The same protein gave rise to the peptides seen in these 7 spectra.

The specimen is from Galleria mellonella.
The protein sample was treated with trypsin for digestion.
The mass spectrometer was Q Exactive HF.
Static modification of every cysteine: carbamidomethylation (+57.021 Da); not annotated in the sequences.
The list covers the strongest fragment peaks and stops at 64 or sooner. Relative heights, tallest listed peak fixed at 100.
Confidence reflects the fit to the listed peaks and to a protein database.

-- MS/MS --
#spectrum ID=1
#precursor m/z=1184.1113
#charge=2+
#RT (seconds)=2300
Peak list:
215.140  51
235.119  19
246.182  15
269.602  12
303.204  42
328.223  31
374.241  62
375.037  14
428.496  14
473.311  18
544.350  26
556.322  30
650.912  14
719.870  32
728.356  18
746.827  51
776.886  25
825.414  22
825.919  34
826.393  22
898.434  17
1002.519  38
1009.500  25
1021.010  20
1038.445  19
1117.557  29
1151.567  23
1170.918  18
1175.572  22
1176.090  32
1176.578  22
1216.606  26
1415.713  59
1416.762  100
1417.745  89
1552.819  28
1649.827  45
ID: TIIFENPHGAAVDSNADAAVAGVK (90%)
Peaks accounted for: b2 215.140; internal PH 235.119; y2 246.182; y3 303.204; b3 328.223; y4 374.241; y5 473.311; y6 544.350; y17^2+ 776.886; y18^2+ 825.414; y18^2+ 13C 825.919; y11 1002.519; b9 1009.500; y12 1117.557; b11 1151.567; parent-NH3^2+ 1175.572; y13 1216.606; y16 1415.713; y18 1649.827

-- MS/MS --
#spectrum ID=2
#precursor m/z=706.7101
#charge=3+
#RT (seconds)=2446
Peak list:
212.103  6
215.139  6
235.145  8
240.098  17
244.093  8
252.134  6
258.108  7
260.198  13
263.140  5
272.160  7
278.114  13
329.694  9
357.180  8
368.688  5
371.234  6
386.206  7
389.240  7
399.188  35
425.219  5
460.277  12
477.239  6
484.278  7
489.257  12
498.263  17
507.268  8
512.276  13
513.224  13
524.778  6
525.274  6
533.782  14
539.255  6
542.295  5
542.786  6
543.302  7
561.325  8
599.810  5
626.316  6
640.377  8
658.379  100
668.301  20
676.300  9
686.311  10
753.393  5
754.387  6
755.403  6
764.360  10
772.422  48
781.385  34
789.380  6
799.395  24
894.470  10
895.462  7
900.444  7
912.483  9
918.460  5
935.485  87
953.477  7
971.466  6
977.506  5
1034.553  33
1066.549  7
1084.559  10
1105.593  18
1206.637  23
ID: EQGKNELITAVYNPTAEIK (99%)
Peaks accounted for: internal NP 212.103; internal IT 215.139; internal VY-CO 235.145; b2-H2O 240.098; internal NE 244.093; b2 258.108; y2 260.198; internal VY 263.140; y5-H2O^2+ 272.160; internal YN 278.114; y6^2+ 329.694; internal NEL 357.180; y3-H2O 371.234; y3 389.240; internal PTAE 399.188; b4-H2O 425.219; y4 460.277; b9-H2O^2+ 498.263; b9^2+ 507.268; internal PTAEI 512.276; b10-H2O^2+ 533.782; b5-H2O 539.255; b10^2+ 542.786; y5 561.325; y6 658.379; b6-H2O 668.301; b6 686.311; y7 772.422; b7-H2O 781.385; b7 799.395; b8-H2O 894.470; b8-NH3 895.462; b8 912.483; y8-NH3 918.460; y8 935.485; b18-H2O^2+ 977.506; y9 1034.553; b10-H2O 1066.549; b10 1084.559; y10 1105.593; y11 1206.637

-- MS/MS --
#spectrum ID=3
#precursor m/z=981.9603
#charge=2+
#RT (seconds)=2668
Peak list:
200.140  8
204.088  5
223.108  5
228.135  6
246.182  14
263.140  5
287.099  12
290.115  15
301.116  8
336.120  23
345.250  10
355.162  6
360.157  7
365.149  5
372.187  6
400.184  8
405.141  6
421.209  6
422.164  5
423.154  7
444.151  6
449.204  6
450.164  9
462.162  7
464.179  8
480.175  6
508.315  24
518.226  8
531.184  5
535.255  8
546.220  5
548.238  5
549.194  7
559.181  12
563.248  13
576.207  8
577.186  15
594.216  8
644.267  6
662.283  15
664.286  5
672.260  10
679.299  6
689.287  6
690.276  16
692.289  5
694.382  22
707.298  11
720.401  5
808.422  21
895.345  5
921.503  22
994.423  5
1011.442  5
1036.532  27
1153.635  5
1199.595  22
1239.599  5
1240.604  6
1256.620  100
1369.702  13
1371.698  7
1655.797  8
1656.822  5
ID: GSYGDNIGYDINGEYVVK (99%)
Peaks accounted for: internal NI-CO 200.140; internal NI 228.135; y2 246.182; internal YV 263.140; internal GDN 287.099; b3-H2O 290.115; internal NGE 301.116; internal YGD 336.120; y3 345.250; b4 365.149; internal GDNI 400.184; internal SYGD 423.154; internal IGYD 449.204; internal YGDN 450.164; b5-H2O 462.162; internal NGEY 464.179; b5 480.175; y4 508.315; b6-H2O 576.207; b6-NH3 577.186; b6 594.216; b7-H2O 689.287; b7-NH3 690.276; y6 694.382; b7 707.298; y7 808.422; y8 921.503; y9 1036.532; y10 1199.595; y11-NH3 1239.599; y11-NH3 13C 1240.604; y11 1256.620; y12 1369.702; y15 1655.797

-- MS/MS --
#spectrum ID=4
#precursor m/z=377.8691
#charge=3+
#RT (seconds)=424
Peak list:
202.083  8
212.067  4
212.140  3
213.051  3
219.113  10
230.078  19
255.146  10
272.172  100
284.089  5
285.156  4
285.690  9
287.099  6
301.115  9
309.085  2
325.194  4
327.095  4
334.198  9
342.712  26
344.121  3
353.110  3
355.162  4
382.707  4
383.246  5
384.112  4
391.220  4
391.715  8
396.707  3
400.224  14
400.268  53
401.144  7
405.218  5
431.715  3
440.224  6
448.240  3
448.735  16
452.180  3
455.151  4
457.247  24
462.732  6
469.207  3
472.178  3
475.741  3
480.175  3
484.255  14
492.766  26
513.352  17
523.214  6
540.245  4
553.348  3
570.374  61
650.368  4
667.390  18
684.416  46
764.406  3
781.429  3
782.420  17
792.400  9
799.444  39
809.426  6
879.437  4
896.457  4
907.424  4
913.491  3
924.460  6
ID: FANDNGIKPR (99%)
Peaks accounted for: internal ND-CO 202.083; b2 219.113; internal ND 230.078; y2-NH3 255.146; y2 272.172; internal NGI 285.156; y5^2+ 285.690; internal DNG 287.099; internal AND 301.115; y6-NH3^2+ 334.198; y6^2+ 342.712; internal NDN 344.121; y7-H2O^2+ 391.220; y7-NH3^2+ 391.715; y7^2+ 400.224; y3 400.268; internal NDNG 401.144; y8-H2O^2+ 448.240; y8-NH3^2+ 448.735; y8^2+ 457.247; y9-NH3^2+ 484.255; y9^2+ 492.766; y4 513.352; y5-NH3 553.348; y5 570.374; y6-NH3 667.390; y6 684.416; y7-H2O 781.429; y7-NH3 782.420; y7 799.444; y8-NH3 896.457; y8 913.491

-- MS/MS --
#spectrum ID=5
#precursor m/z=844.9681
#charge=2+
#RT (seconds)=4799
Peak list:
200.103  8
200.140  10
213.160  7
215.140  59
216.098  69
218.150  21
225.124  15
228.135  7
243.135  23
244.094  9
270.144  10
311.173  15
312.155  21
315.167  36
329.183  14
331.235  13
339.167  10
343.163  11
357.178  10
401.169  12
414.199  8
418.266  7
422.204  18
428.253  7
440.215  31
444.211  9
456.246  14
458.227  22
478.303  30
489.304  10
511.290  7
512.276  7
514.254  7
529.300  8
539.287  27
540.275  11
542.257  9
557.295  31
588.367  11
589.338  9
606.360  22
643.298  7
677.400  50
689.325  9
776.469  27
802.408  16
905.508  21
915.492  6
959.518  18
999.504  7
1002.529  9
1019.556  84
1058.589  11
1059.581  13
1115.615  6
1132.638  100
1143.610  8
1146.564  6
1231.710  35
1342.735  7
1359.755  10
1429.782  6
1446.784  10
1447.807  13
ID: EISQVINEVAQFLAK (99%)
Peaks accounted for: internal AQ 200.103; y2-H2O 200.140; a2 215.140; internal SQ 216.098; y2 218.150; b2-H2O 225.124; internal QV 228.135; b2 243.135; internal NE 244.094; internal ISQ-H2O 311.173; b3-H2O 312.155; internal SQV 315.167; internal ISQ 329.183; y3 331.235; internal INE-H2O 339.167; internal NEV 343.163; internal INE 357.178; internal NEVA 414.199; internal ISQV 428.253; b4-H2O 440.215; internal VINE 456.246; b4 458.227; y4 478.303; a5 529.300; b5-H2O 539.287; b5 557.295; y5-NH3 589.338; y5 606.360; y6 677.400; y7 776.469; y8 905.508; y9-NH3 1002.529; y9 1019.556; y10-NH3 1115.615; y10 1132.638; y11 1231.710; y12-NH3 1342.735; y12 1359.755; y13-NH3 1429.782
Further peaks fit a co-eluting peptide: LVPSTDIEVSGLFLVDANAVATGLK [z=3] - b2 213.160; y4 418.266; y5 489.304; y10 959.518; y11 1058.589

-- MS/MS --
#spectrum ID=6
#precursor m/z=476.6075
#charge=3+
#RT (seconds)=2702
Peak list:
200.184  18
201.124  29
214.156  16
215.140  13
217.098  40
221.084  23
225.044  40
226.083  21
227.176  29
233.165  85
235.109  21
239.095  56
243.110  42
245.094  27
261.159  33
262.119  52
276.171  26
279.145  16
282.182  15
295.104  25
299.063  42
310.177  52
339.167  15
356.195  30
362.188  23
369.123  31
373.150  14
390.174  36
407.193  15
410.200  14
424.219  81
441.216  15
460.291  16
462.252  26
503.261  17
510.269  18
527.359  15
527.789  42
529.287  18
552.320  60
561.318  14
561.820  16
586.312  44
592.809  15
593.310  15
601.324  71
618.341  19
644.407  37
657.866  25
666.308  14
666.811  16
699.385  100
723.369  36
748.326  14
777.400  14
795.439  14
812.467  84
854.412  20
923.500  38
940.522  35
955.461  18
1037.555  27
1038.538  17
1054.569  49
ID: ILFNQLFKNYK (99%)
Peaks accounted for: b2 227.176; y2 310.177; internal NQL 356.195; y3-NH3 407.193; y3 424.219; y7-NH3^2+ 462.252; internal LFNQ 503.261; y8^2+ 527.789; y4 552.320; y9-NH3^2+ 592.809; y9-NH3^2+ 13C 593.310; y9^2+ 601.324; y10^2+ 657.866; y5 699.385; y6-NH3 795.439; y6 812.467; y7-NH3 923.500; y7 940.522; y8 1054.569

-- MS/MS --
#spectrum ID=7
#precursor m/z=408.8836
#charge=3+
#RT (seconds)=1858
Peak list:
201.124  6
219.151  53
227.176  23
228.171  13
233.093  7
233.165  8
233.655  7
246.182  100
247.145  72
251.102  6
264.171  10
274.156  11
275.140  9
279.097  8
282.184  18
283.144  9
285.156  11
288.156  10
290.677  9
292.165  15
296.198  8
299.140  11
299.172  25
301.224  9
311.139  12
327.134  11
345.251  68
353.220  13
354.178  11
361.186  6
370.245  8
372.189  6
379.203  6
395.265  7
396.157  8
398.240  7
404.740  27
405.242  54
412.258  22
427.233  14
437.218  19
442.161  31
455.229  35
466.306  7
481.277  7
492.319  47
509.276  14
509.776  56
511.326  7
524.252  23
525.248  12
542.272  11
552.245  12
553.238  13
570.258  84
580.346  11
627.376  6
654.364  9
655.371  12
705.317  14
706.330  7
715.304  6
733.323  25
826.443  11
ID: KYYDYFVVK (99%)
Peaks accounted for: y2-H2O 228.171; y2 246.182; a2 264.171; b2-H2O 274.156; b2-NH3 275.140; b2 292.165; y3 345.251; a3 427.233; b3-H2O 437.218; internal YYD 442.161; b3 455.229; y4 492.319; internal YFVV 509.276; b4-H2O 552.245; b4-NH3 553.238; b4 570.258; b5-H2O 715.304; b5 733.323

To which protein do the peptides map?
Apolipophorin isoform X1 (LOC113521068, A0A6J1X726).